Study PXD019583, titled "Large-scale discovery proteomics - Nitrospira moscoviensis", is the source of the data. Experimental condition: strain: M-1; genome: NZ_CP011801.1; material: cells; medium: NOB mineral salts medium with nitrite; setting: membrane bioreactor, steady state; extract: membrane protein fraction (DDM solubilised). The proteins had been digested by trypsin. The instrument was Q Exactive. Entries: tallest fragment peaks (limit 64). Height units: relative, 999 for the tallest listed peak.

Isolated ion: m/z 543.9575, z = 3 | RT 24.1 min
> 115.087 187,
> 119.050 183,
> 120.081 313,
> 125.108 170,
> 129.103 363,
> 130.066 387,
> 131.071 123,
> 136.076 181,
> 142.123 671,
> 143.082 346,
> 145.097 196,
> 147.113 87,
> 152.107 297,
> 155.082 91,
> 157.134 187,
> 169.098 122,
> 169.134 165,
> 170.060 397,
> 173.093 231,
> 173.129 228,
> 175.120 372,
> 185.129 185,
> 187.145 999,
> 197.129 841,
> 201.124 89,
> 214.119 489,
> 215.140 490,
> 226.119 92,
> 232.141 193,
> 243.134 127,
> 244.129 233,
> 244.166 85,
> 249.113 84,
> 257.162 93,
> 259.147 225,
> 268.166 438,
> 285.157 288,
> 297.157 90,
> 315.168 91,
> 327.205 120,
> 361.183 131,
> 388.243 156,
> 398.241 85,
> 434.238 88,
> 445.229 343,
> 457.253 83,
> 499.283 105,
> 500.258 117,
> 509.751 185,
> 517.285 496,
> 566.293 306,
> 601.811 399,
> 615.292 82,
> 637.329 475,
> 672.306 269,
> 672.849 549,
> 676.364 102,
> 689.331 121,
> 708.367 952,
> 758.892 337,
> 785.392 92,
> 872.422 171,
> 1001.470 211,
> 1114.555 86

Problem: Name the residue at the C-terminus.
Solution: Arginine, i.e. R.

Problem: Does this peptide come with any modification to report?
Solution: Negative.

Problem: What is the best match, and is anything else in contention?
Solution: LTAAAALESIGDERGR (0.99)

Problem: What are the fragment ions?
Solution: a2 187.145, y14 2+ 708.367, b2-H2O 197.129, y13 2+ 672.849, y4 517.285, b2 215.140, internal-AAA 214.119, y12 2+ 637.329, b3-H2O 268.166, y11 2+ 601.811, y1 175.120, internal-AA 143.082, y8 2+ 445.229, y15 2+ 758.892, y10 2+ 566.293, internal-AAAA 285.157, y6-NH3 672.306, internal-TAA 244.129, internal-TA 173.093, internal-SI-CO 173.129, y4 2+ 259.147, y9-NH3 1001.470, internal-TA-CO 145.097, y2 232.141, internal-AA-CO 115.087, internal-AL-CO 157.134, internal-AL 185.129, y9 2+ 509.751, y8-NH3 872.422, y3 388.243, internal-LE 243.134, y6 689.331, internal-AAAL 327.205, y4-NH3 500.258, y7-NH3 785.392, internal-TAA-H2O 226.119, internal-TAAA 315.168, internal-TA-H2O 155.082, internal-SI 201.124, y10-NH3 1114.555